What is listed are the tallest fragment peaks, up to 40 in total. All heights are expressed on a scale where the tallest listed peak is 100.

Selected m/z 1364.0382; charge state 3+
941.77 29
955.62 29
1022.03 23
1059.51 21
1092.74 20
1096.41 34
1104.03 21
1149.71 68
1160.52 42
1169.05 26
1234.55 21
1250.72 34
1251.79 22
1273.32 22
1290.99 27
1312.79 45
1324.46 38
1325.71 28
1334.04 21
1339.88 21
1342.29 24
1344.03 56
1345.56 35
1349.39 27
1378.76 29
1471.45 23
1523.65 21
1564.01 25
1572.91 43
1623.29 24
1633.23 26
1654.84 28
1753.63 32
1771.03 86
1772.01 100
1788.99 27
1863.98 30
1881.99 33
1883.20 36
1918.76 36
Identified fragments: [(955.62, "y9"), (1092.74, "y10 +H"), (1149.71, "y11 +G"), (1312.79, "y12 +Y"), (1572.91, "y14 +FI"), (1771.03, "y16 +PT"), (1753.63, "y30^2+"), (1250.72, "b10"), (1378.76, "b11 +Q"), (1863.98, "b15"), (1096.41, "b18^2+ +TLI"), (1160.52, "b19^2+ +Q"), (1251.79, "b10 M+1"), (1772.01, "y16 M+1")]
Sequence: YGHILNEFFEQKVEETLIQPTFIYGHPTEISPLAK picked at isotope +1
Reliability: 0.80
Alternative assignments: n/a
Neutral mass: 4089.093 Da (M+1 peak)

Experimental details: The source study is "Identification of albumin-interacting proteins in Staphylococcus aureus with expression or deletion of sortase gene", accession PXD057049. Source organism: Staphylococcus aureus. Sample details: genotype: srtA deletion; treatment: albumin bait; extract: albumin pull-down. The protease here was trypsin. Instrument and fragmentation method: LTQ Orbitrap Elite, CID. Fragment m/z values are accurate only to about 0.5.